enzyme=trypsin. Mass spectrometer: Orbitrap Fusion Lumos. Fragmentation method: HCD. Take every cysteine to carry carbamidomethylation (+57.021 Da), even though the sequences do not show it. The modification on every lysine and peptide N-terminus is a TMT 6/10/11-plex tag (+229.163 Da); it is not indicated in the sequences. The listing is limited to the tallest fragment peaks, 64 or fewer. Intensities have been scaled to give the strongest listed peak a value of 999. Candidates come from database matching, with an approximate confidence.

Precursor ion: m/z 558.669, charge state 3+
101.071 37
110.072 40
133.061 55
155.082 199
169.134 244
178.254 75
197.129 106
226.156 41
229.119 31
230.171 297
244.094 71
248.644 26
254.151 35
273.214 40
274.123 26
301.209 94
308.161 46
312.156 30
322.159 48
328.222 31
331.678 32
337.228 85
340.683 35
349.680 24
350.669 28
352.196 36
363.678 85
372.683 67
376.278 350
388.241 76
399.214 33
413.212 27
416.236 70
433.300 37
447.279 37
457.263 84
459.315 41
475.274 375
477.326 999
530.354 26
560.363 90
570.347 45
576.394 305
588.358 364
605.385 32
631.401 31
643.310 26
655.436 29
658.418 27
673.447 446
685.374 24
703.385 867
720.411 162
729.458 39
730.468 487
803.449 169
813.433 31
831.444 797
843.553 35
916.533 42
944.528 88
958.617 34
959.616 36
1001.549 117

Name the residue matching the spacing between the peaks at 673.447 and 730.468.
The separation is 57.021, consistent with glycine (G) at residue mass 57.021.

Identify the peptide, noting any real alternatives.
{"ASSLDQIGPVTK": 0.99}

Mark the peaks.
- 376.278: y1
- 477.326: y2
- 576.394: y3
- 673.447: y4
- 337.228: y4 2+
- 730.468: y5
- 843.553: y6
- 301.209: b1
- 388.241: b2
- 475.274: b3
- 588.358: b4
- 703.385: b5
- 831.444: b6
- 944.528: b7
- 1001.549: b8
- 459.315: y2-H2O
- 655.436: y4-H2O
- 328.222: y4-H2O 2+
- 457.263: b3-H2O
- 570.347: b4-H2O
- 685.374: b5-H2O
- 813.433: b6-H2O
- 273.214: a1
- 447.279: a3
- 560.363: a4
- 803.449: a6
- 916.533: a7
- 155.082: int(GP)
- 169.134: int(PV-CO)
- 197.129: int(PV)
- 229.119: int(LD)
- 244.094: int(DQ)
- 254.151: int(GPV)
- 101.071: immonium Q
- 230.171: whole tag